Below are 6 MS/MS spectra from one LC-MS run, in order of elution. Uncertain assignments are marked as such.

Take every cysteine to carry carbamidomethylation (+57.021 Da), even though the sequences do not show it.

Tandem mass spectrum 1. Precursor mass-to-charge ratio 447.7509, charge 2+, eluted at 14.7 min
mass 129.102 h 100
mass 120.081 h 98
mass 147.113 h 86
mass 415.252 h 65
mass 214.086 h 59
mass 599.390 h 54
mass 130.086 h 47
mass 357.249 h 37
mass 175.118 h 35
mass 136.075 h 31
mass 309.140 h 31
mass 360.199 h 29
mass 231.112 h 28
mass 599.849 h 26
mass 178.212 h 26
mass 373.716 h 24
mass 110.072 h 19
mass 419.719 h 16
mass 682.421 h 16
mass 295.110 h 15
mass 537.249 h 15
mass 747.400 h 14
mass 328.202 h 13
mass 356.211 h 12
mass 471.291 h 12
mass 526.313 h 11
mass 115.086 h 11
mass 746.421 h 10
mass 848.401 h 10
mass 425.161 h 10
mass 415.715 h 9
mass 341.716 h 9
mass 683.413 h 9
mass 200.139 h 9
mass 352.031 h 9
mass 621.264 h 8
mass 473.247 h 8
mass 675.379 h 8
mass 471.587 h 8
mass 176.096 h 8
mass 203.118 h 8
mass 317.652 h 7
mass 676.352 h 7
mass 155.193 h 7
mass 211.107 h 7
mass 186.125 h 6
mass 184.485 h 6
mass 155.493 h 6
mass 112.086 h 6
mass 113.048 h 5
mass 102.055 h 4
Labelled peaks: {"y1+": 147.113, "y3+": 357.249, "y4+": 471.291, "y5+": 599.390, "y6+": 746.421, "y6++": 373.716, "b2+": 295.110, "b4+": 537.249, "b5++": 317.652, "y1-H2O+": 129.102, "y1-NH3+": 130.086, "y6-CH4SO+": 682.421, "y6-CH4SO++": 341.716, "b2-CH4SO+": 231.112, "b4-CH4SO+": 473.247, "b5-NH3++": 309.140, "precursor-CH4SO++": 415.252, "F immonium": 120.081}
Proposed peptide: FM(+15.99)KNPIK via the M+1 peak 0.99

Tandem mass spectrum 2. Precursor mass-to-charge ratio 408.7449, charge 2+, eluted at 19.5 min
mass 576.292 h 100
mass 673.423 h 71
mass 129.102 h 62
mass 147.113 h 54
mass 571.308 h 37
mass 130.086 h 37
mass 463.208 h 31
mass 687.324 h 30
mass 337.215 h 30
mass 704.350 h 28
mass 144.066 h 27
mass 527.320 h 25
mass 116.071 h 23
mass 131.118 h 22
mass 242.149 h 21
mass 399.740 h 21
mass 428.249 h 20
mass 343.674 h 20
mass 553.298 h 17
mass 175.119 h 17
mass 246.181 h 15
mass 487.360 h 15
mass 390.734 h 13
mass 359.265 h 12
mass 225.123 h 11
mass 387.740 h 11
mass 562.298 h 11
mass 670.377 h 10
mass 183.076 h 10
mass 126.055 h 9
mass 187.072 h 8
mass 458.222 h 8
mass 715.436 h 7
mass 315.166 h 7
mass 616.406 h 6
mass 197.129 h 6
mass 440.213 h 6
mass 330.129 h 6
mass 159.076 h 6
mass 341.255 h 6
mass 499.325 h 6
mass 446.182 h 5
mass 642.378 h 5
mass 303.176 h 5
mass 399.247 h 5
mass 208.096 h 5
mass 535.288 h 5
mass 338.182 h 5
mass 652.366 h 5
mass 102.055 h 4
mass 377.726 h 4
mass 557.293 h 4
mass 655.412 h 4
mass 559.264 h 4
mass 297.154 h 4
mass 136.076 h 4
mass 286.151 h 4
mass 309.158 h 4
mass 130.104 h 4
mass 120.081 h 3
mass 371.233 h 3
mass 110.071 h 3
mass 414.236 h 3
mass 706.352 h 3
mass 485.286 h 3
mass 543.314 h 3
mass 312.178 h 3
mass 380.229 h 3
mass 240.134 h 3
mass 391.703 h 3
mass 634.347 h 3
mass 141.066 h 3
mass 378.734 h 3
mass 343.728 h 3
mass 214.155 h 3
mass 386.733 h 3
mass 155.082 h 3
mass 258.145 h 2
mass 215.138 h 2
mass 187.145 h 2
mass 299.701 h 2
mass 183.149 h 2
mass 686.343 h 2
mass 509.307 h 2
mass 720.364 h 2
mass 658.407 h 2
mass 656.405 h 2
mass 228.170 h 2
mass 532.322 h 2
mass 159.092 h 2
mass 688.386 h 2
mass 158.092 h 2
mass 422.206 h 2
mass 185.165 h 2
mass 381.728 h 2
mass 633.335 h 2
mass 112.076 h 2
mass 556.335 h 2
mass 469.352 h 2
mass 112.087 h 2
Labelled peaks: {"y1+": 147.113, "y2+": 246.181, "y3+": 359.265, "y6+": 673.423, "y6++": 337.215, "b1+": 144.066, "b4+": 458.222, "b5+": 571.308, "b6+": 670.377, "y1-H2O+": 129.102, "y1-NH3+": 130.086, "y2-H2O+": 228.170, "y3-H2O+": 341.255, "y5-H2O+": 527.320, "y6-H2O+": 655.412, "b4-H2O+": 440.213, "b5-H2O+": 553.298, "b6-H2O+": 652.366, "a1+": 116.071, "a5+": 543.314, "a6+": 642.378, "precursor-H2O++": 399.740, "int(KEG-H2O)": 297.154, "int(KEG)": 315.166, "int(KEGI)": 428.249, "E immonium": 102.055, "y1-H2O+ M+1": 130.104}
Proposed peptide: (+42.01)-TKEGIVK 0.85

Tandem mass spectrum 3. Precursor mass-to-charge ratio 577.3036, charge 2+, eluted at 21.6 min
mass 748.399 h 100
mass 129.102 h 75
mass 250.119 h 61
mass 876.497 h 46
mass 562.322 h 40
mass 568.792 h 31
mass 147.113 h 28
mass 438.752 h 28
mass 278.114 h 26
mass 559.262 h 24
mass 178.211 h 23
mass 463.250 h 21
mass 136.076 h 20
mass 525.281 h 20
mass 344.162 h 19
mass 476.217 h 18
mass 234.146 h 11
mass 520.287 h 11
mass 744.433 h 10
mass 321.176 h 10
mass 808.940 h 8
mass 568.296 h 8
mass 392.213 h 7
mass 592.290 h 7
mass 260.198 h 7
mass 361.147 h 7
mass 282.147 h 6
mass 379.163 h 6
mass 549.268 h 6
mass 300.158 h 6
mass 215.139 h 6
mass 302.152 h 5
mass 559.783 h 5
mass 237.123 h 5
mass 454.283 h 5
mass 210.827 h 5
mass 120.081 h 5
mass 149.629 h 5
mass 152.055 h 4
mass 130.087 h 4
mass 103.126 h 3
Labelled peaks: {"y1+": 147.113, "y2+": 234.146, "y3+": 321.176, "y4+": 392.213, "y5+": 463.250, "y6+": 562.322, "y7+": 748.399, "y8+": 876.497, "y8++": 438.752, "y9++": 520.287, "b2+": 278.114, "b4+": 592.290, "y1-H2O+": 129.102, "y1-NH3+": 130.087, "a2+": 250.119, "precursor-H2O++": 568.296, "precursor-NH3++": 568.792, "Y immonium": 136.076}
Proposed peptide: NYKWVAASSK 0.99

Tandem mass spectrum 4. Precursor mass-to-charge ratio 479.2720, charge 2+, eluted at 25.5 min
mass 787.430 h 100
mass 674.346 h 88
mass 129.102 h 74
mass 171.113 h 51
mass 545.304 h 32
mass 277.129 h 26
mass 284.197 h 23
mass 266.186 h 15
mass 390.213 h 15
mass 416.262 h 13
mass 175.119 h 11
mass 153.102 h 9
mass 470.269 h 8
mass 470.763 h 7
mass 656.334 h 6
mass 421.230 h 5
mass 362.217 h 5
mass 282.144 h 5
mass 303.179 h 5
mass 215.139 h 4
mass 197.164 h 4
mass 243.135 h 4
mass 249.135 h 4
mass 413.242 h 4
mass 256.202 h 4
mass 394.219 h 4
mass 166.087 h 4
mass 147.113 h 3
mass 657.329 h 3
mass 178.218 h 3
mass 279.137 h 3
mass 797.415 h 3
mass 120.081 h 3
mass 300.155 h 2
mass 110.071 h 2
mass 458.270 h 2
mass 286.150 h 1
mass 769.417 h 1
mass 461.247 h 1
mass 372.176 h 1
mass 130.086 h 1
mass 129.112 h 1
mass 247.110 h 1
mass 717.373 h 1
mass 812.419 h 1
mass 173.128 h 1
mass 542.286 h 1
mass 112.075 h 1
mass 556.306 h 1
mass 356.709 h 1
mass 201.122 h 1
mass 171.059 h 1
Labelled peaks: {"y1+": 175.119, "y2+": 303.179, "y3+": 416.262, "y4+": 545.304, "y5+": 674.346, "y6+": 787.430, "y6++": 394.219, "b1+": 171.113, "b2+": 284.197, "b3+": 413.242, "b4+": 542.286, "y2-NH3+": 286.150, "y5-H2O+": 656.334, "y6-H2O+": 769.417, "b2-H2O+": 266.186, "a2+": 256.202, "precursor-H2O++": 470.269, "precursor-NH3++": 470.763, "int(IE-CO)": 215.139, "int(IE)": 243.135, "int(IEE)": 372.176}
Proposed peptide: (+42.01)-KIEELQR 0.45 / (+42.01)-KLEELQR 0.45
These differ only by I and L, which have the same mass.

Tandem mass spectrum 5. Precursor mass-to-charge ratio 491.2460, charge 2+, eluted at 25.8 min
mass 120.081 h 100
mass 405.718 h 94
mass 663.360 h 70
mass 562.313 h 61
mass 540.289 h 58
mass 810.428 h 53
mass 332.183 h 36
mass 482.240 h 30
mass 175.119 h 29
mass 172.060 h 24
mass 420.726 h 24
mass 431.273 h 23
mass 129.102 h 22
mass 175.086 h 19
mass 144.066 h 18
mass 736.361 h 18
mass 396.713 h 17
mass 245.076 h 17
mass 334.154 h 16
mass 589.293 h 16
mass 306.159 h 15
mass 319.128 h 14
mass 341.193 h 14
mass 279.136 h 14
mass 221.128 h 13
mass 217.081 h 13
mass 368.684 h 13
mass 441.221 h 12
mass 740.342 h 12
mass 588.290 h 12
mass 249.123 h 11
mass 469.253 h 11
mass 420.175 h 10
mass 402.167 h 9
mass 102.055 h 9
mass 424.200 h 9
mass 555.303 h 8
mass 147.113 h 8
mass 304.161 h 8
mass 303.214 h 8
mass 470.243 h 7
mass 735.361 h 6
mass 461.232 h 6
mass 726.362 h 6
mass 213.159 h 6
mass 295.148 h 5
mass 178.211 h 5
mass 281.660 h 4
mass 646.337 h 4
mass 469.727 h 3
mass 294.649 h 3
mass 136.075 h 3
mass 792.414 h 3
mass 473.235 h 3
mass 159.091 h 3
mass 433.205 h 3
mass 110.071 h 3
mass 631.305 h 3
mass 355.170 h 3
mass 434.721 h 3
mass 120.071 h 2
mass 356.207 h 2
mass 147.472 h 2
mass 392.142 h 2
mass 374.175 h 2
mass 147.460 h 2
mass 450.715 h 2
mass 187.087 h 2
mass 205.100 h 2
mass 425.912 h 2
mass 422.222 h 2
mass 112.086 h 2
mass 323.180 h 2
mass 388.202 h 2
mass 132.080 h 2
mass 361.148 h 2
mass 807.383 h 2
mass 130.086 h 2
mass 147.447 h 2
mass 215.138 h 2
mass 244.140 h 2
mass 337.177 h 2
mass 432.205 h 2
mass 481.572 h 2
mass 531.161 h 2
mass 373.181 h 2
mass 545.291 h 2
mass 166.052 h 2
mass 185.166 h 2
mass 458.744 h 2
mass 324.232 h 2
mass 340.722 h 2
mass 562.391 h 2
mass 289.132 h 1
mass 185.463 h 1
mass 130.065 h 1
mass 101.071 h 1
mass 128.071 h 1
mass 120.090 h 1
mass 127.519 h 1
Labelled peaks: {"y1+": 175.119, "y2+": 303.214, "y3+": 431.273, "y4+": 562.313, "y4++": 281.660, "y5+": 663.360, "y5++": 332.183, "y6+": 810.428, "y6++": 405.718, "b1+": 172.060, "b2+": 319.128, "b3+": 420.175, "y4-NH3+": 545.291, "y5-NH3+": 646.337, "y5-H2O++": 323.180, "y6-H2O+": 792.414, "y6-H2O++": 396.713, "b3-H2O+": 402.167, "a1+": 144.066, "precursor-H2O++": 482.240, "int(FT-CO)": 221.128, "int(FT)": 249.123, "int(MQK)": 388.202, "Q immonium": 101.071, "E immonium": 102.055, "R-NH3 immonium": 112.086, "F immonium": 120.081}
Proposed peptide: (+42.01)-EFTMQKR 0.90

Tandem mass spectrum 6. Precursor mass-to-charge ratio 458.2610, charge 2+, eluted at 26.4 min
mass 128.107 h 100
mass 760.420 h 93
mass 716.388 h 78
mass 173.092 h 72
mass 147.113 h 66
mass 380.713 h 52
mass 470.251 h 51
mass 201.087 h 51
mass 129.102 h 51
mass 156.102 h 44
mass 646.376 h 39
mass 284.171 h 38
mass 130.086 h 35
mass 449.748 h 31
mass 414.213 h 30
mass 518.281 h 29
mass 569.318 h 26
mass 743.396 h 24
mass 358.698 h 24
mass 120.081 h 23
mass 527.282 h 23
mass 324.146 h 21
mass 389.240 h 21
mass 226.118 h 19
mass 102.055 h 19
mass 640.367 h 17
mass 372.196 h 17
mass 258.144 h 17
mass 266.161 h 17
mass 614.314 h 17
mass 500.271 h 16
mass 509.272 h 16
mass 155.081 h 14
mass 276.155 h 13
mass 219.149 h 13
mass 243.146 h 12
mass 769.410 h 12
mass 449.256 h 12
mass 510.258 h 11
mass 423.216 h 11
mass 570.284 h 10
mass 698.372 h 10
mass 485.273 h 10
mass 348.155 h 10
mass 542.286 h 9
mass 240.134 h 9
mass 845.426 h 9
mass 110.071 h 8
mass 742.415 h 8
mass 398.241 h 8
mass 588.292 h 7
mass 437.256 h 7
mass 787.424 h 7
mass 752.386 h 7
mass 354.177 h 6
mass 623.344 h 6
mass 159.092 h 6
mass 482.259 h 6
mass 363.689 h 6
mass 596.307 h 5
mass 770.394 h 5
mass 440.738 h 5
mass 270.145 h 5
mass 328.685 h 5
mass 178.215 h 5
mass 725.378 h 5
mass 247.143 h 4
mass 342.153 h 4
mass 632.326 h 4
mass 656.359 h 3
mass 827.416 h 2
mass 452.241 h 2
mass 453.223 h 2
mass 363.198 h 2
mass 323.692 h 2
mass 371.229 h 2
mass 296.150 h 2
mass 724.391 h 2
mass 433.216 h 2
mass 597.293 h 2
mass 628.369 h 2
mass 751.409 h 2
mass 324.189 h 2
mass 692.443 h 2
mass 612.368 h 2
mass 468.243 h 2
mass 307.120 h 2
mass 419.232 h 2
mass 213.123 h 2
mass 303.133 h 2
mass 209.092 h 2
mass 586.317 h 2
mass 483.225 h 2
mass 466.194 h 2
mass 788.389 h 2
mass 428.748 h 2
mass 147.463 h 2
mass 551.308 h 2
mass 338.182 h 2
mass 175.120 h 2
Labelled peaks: {"y1+": 147.113, "y2+": 276.155, "y3+": 389.240, "y4+": 518.281, "y5+": 646.376, "y5++": 323.692, "y6+": 760.420, "y6++": 380.713, "b1+": 156.102, "b2+": 270.145, "b3+": 398.241, "b4+": 527.282, "b5+": 640.367, "b6+": 769.410, "y1-H2O+": 129.102, "y1-NH3+": 130.086, "y2-H2O+": 258.144, "y3-H2O+": 371.229, "y4-H2O+": 500.271, "y5-H2O+": 628.369, "y6-H2O+": 742.415, "y6-NH3+": 743.396, "y6-NH3++": 372.196, "b4-H2O+": 509.272, "b4-NH3+": 510.258, "b5-NH3+": 623.344, "b6-NH3+": 752.386, "a1+": 128.107, "a5+": 612.368, "precursor-H2O++": 449.256, "precursor-NH3++": 449.748, "int(NK)": 243.146, "int(NKEI)": 485.273, "E immonium": 102.055}
Proposed peptide: (+42.01)-LNKEIEK 0.45 / (+42.01)-LNKELEK 0.45
These differ only by I and L, which have the same mass.

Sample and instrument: Sample conditions: run type: standard; material: synthetic tryptic peptide pool. Which instrument and fragmentation? Orbitrap Fusion ETD and HCD. The sample consists of synthetic peptides.